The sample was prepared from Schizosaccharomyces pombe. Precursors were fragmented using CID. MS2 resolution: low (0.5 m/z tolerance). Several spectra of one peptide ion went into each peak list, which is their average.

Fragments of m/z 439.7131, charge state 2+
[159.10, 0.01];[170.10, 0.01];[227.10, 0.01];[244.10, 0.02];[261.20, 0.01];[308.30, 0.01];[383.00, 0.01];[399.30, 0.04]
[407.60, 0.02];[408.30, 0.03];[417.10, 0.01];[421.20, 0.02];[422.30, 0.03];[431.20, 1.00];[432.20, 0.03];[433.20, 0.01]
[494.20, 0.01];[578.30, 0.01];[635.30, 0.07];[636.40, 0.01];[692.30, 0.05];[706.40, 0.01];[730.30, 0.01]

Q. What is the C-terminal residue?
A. K, that is, lysine.

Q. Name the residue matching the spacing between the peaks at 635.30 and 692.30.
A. gap=57.00; residue=glycine (G); residue mass=57.02

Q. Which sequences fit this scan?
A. {"WGGGIM(+15.99)GGK": "99%"}

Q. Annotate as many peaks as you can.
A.
261.20  y3+
408.30  y4+
635.30  y7+
692.30  y8+
431.20  p-H2O++
636.40  y7+ M+1